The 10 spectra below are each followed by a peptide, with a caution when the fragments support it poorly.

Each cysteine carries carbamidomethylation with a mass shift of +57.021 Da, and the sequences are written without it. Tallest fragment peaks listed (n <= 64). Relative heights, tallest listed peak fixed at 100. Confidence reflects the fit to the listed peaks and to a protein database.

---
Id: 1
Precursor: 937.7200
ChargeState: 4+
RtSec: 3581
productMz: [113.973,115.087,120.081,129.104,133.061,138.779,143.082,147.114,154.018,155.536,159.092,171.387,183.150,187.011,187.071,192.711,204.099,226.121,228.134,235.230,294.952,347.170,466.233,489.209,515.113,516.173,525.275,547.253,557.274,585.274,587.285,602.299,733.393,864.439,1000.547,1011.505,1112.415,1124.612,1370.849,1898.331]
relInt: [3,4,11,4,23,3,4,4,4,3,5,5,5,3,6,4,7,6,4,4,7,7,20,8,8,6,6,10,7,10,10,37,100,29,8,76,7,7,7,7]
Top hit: TSWNIPQPGEGDVREEALSTGGLDLIFMPGLGFDK with an M+1 precursor, probability 60% / something else, probability 40%
Precursor neutral mass: 3746.851 Da (M+1 peak)
What each peak is:
120.081: imm F
129.104: y1-H2O
147.114: y1
159.092: imm W
187.071: int(GE)
226.121: int(PQ)
228.134: int(NI)
347.170: a3
466.233: y4
489.209: b4
585.274: b5-NH3
587.285: int(PGLGFD)
602.299: b5
733.393: y7
864.439: y8
1011.505: y9

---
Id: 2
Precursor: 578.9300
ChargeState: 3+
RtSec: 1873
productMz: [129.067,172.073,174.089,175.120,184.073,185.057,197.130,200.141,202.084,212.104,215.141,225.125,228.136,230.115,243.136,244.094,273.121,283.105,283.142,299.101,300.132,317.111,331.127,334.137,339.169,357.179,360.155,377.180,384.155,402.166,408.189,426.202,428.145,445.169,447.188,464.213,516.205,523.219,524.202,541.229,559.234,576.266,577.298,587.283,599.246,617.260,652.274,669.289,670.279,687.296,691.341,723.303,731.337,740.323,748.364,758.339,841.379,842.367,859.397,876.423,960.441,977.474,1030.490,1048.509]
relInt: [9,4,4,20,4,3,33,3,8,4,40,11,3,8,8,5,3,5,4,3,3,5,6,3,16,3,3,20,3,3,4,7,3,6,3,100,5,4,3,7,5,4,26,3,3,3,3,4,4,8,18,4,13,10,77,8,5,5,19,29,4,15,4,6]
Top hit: EINSDQATQGNISSDR, probability 90%
Chemical formula: C67H111N23O31; Precursor mass error: -7.8 ppm; Precursor neutral mass: 1733.768 Da; Residues whose order the peaks leave open: E1-I2, S4-D5, S14-D15
What each peak is:
172.073: int(GN)
174.089: int(NS-CO)
175.120: y1
184.073: int(NS-H2O)
200.141: int(IN-CO)
202.084: int(NS)
212.104: int(TQ-H2O)
215.141: a2
225.125: b2-H2O
228.136: int(IN)
230.115: int(TQ)
243.136: b2
244.094: int(DQ)
273.121: y2-NH3
299.101: int(NSD-H2O)
300.132: int(QGN)
317.111: int(NSD)
331.127: int(SDQ)
339.169: b3-H2O
357.179: b3
360.155: y3-NH3
377.180: y3
402.166: int(SDQA)
426.202: b4-H2O
445.169: int(NSDQ)
447.188: y4-NH3
464.213: y4
541.229: b5-H2O
559.234: b5
577.298: y5
669.289: b6-H2O
670.279: b6-NH3
687.296: b6
691.341: y6
731.337: y7-NH3
740.323: b7-H2O
748.364: y7
758.339: b7
841.379: b8-H2O
859.397: y8-NH3
876.423: y8
960.441: y9-NH3
977.474: y9
1030.490: y10-H2O
1048.509: y10

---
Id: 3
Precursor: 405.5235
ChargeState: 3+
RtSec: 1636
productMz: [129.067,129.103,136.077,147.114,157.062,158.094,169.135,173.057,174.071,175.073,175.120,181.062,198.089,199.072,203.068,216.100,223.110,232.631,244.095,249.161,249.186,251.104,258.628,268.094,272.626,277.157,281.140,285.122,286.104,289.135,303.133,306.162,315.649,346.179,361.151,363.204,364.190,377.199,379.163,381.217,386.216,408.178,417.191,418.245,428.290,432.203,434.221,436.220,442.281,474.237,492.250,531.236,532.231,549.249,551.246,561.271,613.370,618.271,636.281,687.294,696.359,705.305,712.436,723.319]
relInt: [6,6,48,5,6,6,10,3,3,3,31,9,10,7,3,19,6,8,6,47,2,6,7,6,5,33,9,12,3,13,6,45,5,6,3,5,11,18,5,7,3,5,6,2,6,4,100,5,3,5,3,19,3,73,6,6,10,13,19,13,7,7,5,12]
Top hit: LYSQSSDGAMR, probability 99%
Chemical formula: C49H79N15O19S; Precursor mass error: +7.3 ppm; Precursor neutral mass: 1213.549 Da; Residues whose order the peaks leave open: L1-Y2
What each peak is:
129.067: int(GA)
136.077: imm Y
157.062: int(SS-H2O)
158.094: y1-NH3
173.057: int(DG)
175.073: int(SS)
175.120: y1
198.089: int(SQ-H2O)
203.068: int(SD)
216.100: int(SQ)
223.110: int(YS-CO)
244.095: int(DGA)
249.161: a2
251.104: int(YS)
277.157: b2
285.122: int(SQS-H2O)
289.135: y2-NH3
303.133: int(SQS)
306.162: y2
346.179: b3-H2O
361.151: int(YSQ-H2O)
364.190: b3
377.199: y3
379.163: int(YSQ)
417.191: y4-NH3
434.221: y4
474.237: b4-H2O
492.250: b4
531.236: y5-H2O
549.249: y5
561.271: b5-H2O
618.271: y6-H2O
636.281: y6
705.305: y7-H2O
723.319: y7

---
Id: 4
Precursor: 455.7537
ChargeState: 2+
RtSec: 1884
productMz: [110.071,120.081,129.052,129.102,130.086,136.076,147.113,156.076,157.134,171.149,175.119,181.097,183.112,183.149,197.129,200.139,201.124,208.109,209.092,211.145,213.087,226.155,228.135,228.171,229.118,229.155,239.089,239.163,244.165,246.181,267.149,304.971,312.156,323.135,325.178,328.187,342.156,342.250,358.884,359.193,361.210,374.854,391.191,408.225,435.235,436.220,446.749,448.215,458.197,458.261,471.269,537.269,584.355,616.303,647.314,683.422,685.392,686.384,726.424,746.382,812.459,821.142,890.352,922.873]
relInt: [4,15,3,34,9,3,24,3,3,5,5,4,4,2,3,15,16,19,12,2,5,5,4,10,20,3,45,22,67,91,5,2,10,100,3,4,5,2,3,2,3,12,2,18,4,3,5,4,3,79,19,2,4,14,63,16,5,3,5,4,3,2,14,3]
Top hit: QPNLPDVK, probability 99%
Chemical formula: C40H67N11O13; Precursor mass error: +0.9 ppm; Precursor neutral mass: 909.493 Da; Residues whose order the peaks leave open: Q1-P2, N3-L4
What each peak is:
129.102: y1-H2O
130.086: y1-NH3
147.113: y1
183.149: int(LP-CO)
200.139: int(NL-CO)
208.109: b2-H2O
209.092: b2-NH3
211.145: int(LP)
213.087: int(PD)
228.135: int(NL)
228.171: y2-H2O
229.155: y2-NH3
246.181: y2
312.156: int(PDV)
323.135: b3-NH3
361.210: y3
435.235: b4-H2O
436.220: b4-NH3
446.749: precursor-H2O^2+
458.261: y4
537.269: int(PNLPD)
647.314: b6-H2O
685.392: y6
746.382: b7-H2O

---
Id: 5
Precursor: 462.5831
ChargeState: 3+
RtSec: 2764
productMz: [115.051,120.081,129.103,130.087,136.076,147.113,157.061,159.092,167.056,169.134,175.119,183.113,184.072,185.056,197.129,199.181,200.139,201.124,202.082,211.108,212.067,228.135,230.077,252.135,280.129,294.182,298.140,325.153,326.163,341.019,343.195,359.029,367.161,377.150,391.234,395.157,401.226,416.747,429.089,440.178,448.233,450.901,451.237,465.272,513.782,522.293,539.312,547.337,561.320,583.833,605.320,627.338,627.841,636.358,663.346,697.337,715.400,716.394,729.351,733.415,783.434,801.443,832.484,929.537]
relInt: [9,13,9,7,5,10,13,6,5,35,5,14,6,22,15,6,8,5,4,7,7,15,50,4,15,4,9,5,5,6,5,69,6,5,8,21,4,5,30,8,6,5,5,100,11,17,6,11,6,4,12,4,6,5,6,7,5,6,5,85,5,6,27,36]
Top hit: NN(deam)LNPVWRPFK, probability 80% / N(deam)NLNPVWRPFK, probability 15%
Precursor neutral mass: 1384.727 Da
What each peak is, assuming the first:
120.081: imm F
129.103: y1-H2O
130.087: y1-NH3
147.113: y1
159.092: imm W
169.134: int(PV-CO)
197.129: int(PV)
200.139: int(LN-CO)
202.082: a2
212.067: b2-H2O
228.135: int(LN)
230.077: b2
294.182: y2
325.153: b3-H2O
391.234: y3
416.747: y6^2+
440.178: b4-NH3
465.272: y7^2+
513.782: y8-NH3^2+
522.293: y8^2+
539.312: int(PVWR)
547.337: y4
627.841: y10-NH3^2+
716.394: y5-NH3
733.415: y5
783.434: int(PVWRPF)
832.484: y6
929.537: y7

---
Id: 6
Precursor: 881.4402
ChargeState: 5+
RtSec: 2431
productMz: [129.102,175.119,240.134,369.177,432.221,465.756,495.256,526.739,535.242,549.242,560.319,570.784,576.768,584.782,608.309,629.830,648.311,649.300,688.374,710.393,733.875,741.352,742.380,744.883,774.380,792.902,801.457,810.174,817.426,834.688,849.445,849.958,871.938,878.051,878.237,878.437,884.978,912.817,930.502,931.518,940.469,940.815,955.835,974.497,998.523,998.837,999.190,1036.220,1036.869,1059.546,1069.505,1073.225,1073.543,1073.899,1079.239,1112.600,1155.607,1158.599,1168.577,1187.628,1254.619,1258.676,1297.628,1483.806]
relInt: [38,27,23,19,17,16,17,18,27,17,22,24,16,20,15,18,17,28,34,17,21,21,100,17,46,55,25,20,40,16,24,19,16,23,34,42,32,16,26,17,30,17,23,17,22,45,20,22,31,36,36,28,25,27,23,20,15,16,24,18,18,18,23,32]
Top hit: (pyro)-QKEKEDAQEVELQEGKVHSESDKAITPQAQEELQKQER, probability 99%
Chemical formula: C184H300N54O71; Precursor mass error: +2.8 ppm; Precursor neutral mass: 4402.165 Da; Residues whose order the peaks leave open: Q1-K2, K4-D6, A7-E9, L12-E14, G15-K23, P27-Q28, A29-Q30, Q36-E37
What each peak is:
175.119: y1
240.134: b2
369.177: b3
432.221: y3
465.756: y7^2+
495.256: y12^3+
526.739: b9-NH3^2+
535.242: b9^2+
560.319: y4
584.782: b10^2+
608.309: b5-H2O
629.830: y10^2+
649.300: b11^2+
688.374: y5
733.875: y12-NH3^2+
741.352: b6
742.380: y12^2+
792.902: y13^2+
801.457: y6
849.445: y14^2+
884.978: y15^2+
912.817: y24^3+
930.502: y7
940.469: b25^3+
1059.546: y8

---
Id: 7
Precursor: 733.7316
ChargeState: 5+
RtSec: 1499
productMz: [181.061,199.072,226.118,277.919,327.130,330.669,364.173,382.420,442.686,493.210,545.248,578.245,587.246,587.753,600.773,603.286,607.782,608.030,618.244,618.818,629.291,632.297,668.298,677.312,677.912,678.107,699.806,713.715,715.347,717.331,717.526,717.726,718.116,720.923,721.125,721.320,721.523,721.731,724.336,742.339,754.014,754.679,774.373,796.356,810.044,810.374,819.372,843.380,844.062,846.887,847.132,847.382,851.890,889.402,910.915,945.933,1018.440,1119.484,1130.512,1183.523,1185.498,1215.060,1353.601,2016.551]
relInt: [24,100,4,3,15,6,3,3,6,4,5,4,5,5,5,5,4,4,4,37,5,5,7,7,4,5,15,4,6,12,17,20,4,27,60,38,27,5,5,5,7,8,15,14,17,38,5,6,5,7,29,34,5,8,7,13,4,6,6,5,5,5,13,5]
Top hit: DM(ox)QPGHHETSTPAGPSQADLHTPHTEDGGPSATER, probability 90%
Chemical formula: C149H226N48O59S; Precursor mass error: +9.2 ppm; Precursor neutral mass: 3663.622 Da; Residues whose order the peaks leave open: D1-T11, P12-A13, G14-Q17, A18-L20, H21-T22, P23-H24, P30-R35
What each peak is:
199.072: b2-CH4SO
327.130: b3-CH4SO
330.669: y6^2+
668.298: y13-H2O^2+
677.312: y13^2+
720.923: precursor-CH4SO^5+
721.125: precursor-CH4SO^5+ isotope
721.320: precursor-CH4SO^5+ 2nd isotope
721.523: precursor-CH4SO^5+ 3rd isotope
754.014: y22^3+
774.373: y8
796.356: y15^2+
810.044: y24^3+
810.374: y24^3+ isotope
889.402: y9
945.933: y18^2+
1018.440: y10
1119.484: y11
1130.512: y22^2+
1353.601: y13

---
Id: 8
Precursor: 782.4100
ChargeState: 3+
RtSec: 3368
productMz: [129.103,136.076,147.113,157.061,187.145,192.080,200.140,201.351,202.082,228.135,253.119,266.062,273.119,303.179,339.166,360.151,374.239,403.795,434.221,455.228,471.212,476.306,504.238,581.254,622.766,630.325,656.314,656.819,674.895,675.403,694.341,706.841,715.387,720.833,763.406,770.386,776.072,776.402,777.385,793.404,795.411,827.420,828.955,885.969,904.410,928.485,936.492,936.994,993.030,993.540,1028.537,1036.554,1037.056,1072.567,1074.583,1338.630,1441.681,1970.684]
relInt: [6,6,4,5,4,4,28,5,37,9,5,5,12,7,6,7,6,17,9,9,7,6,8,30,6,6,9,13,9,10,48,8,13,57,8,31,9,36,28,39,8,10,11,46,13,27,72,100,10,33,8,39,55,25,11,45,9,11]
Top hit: SNASLTNNQNLIQSLKEDLNK with an M+1 precursor, probability 90%
Chemical formula: C97H166N30O37; Precursor neutral mass: 2344.208 Da (M+1 peak); Residues whose order the peaks leave open: S1-N2, N8-I12, Q13-E17, L19-N20
What each peak is:
129.103: y1-H2O
147.113: y1
202.082: b2
273.119: b3
360.151: b4
374.239: y3
455.228: b5-H2O
763.406: y13-NH3^2+
776.072: precursor-H2O^3+
776.402: precursor-NH3^3+
828.955: y14^2+
885.969: y15^2+
928.485: b17^2+
936.492: y16^2+
936.994: y16^2+ isotope
993.030: y17^2+
993.540: y17^2+ isotope
1036.554: y18^2+
1037.056: y18^2+ isotope
1074.583: y9

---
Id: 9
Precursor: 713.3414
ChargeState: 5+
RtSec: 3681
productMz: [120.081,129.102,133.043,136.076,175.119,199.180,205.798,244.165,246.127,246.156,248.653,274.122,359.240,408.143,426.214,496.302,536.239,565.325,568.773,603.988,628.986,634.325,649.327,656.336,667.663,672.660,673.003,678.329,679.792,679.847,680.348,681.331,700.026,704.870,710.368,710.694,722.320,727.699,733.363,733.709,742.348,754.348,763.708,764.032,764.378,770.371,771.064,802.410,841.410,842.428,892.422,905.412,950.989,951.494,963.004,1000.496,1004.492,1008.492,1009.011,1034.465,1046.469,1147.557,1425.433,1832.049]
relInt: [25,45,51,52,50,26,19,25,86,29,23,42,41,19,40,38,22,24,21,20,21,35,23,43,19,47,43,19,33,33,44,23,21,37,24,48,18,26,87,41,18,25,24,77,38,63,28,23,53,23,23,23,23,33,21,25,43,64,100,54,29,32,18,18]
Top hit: (ac)-NLNEKDYELLCLDGTRKPVEEYANCHLAR, probability 90%
Chemical formula: C152H240N44O51S2; Precursor mass error: -7.7 ppm; Precursor neutral mass: 3561.671 Da; Residues whose order the peaks leave open: N1-L10, G14-E21
What each peak is:
133.043: imm C(cam)
136.076: imm Y
175.119: y1
246.156: y2
248.653: y4^2+
359.240: y3
408.143: int(DYE)
496.302: y4
536.239: int(EKDY)
634.325: y16^3+
656.336: y5
672.660: y17^3+
710.368: y18^3+
763.708: y19^3+
770.371: y6
841.410: y7
950.989: y16^2+
951.494: y16^2+ isotope
1004.492: y8
1008.492: y17^2+

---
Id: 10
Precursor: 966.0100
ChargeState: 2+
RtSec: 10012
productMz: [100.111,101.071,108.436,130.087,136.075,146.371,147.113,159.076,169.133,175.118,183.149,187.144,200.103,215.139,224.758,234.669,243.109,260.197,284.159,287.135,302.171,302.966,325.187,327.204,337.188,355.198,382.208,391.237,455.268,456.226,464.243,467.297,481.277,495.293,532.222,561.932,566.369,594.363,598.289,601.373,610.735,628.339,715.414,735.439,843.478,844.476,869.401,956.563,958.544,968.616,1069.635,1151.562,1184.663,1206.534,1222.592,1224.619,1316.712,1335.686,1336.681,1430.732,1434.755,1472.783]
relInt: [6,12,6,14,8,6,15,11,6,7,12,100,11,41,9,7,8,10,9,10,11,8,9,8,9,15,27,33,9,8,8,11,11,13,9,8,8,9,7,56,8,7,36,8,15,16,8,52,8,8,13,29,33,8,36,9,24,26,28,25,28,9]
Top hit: TISAQNMDILQNPLMIK with an M+1 precursor, probability 55% / TISAQN(deam)MDILQNPLMIK, probability 35%
Precursor neutral mass: 1930.005 Da (M+1 peak)
What each peak is, assuming the first:
101.071: imm Q
130.087: y1-NH3
147.113: y1
159.076: int(SA)
187.144: a2
200.103: int(AQ)
215.139: b2
243.109: int(QN)
260.197: y2
284.159: b3-H2O
287.135: int(SAQ)
302.171: b3
325.187: int(NPL)
355.198: b4-H2O
391.237: y3
455.268: int(PLMI)
456.226: int(NPLM)
598.289: b6-NH3
601.373: y5
715.414: y6
843.478: y7
844.476: y7 isotope
956.563: y8
1069.635: y9
1184.663: y10

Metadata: Source species: Homo sapiens. Digestion: trypsin. The spectra were recorded with HCD fragmentation.